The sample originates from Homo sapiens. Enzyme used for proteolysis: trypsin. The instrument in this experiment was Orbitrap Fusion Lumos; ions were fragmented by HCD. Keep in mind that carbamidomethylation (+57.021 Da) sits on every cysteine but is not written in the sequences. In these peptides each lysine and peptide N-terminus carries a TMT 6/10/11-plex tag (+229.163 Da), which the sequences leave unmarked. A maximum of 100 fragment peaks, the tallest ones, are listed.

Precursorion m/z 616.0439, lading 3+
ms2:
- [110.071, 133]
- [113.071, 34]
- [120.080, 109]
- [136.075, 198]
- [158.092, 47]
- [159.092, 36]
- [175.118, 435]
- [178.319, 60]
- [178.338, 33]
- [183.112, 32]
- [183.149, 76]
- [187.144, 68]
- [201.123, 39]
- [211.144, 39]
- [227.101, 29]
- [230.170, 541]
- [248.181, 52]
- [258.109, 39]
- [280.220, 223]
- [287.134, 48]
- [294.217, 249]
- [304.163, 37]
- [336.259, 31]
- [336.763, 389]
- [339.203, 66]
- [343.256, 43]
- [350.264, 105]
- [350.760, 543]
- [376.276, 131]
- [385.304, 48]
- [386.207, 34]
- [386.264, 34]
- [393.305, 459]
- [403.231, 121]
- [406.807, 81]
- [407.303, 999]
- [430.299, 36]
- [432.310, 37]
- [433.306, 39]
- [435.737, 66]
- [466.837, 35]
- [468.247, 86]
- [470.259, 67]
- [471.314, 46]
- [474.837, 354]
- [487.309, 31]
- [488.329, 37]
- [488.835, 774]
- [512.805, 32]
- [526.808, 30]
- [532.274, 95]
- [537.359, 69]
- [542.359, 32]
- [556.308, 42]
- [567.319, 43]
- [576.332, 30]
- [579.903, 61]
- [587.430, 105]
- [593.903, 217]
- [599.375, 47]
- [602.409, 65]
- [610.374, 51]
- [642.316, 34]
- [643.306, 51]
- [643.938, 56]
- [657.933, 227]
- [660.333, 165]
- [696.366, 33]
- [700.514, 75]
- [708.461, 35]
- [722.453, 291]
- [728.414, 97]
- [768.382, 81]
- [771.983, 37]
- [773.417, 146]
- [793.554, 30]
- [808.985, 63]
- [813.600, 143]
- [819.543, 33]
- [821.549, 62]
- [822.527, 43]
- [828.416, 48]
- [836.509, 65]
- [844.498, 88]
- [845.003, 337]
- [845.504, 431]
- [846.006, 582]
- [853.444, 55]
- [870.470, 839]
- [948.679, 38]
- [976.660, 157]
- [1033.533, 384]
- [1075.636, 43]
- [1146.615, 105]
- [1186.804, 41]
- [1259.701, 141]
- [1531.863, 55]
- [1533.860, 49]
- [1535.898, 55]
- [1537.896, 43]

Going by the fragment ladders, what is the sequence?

The precursor at m/z 616.0439, charge 3+, has a neutral mass of 1845.110 Da.

y ions read from the C-terminal end; the starting point is water plus a proton (19.018):
y1 175.118: +156.100 = R
y2 304.163: +129.045 = E
y3 403.231: +99.068 = V
y4 532.274: +129.043 = E
y5 660.333: +128.059 = Q
y6 773.417: +113.084 = L/I
y7 870.470: +97.053 = P
y8 1033.533: +163.063 = Y
y9 1146.615: +113.082 = L/I
y10 1259.701: +113.086 = L/I
MH+ exceeds the last y ion by 586.42, corresponding to K(+229.16) with the terminal +229.16

For the b series, read from the N-terminus and start from a proton (1.007):
b1 587.430: +586.423 = K(+229.16) with the terminal +229.16
b2 700.514: +113.084 = L/I
b3 813.600: +113.086 = L/I
b4 976.660: +163.060 = Y
b6 1186.804: +210.144 = maybe L/I + P; order not shown

Matched peptide: KLLYPLQEVER. Calculated mass: 1845.113 Da. The masses do not tell L from I, so that choice is not read from the ladders.

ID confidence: very high, 99%
Labelled peaks: 175.12 -> y1+, 304.16 -> y2+, 403.23 -> y3+, 532.27 -> y4+, 660.33 -> y5+, 773.42 -> y6+, 870.47 -> y7+, 435.74 -> y7++, 1033.53 -> y8+, 1146.62 -> y9+, 1259.70 -> y10+, 587.43 -> b1+, 294.22 -> b1++, 700.51 -> b2+, 350.76 -> b2++, 813.60 -> b3+, 407.30 -> b3++, 976.66 -> b4+, 488.84 -> b4++, 537.36 -> b5++, 1186.80 -> b6+, 593.90 -> b6++, 657.93 -> b7++, 722.45 -> b8++, 771.98 -> b9++, 836.51 -> b10++, 158.09 -> y1-NH3+, 287.13 -> y2-NH3+, 386.21 -> y3-NH3+, 642.32 -> y5-H2O+, 643.31 -> y5-NH3+, 853.44 -> y7-NH3+, 610.37 -> p-NH3+++, 183.15 -> int PL-CO, 211.14 -> int PL, 258.11 -> int QE, 339.20 -> int PLQ, 468.25 -> int PLQE, 470.26 -> int LQEV, 567.32 -> int PLQEV, 136.08 -> immonium Y, 230.17 -> cleaved tag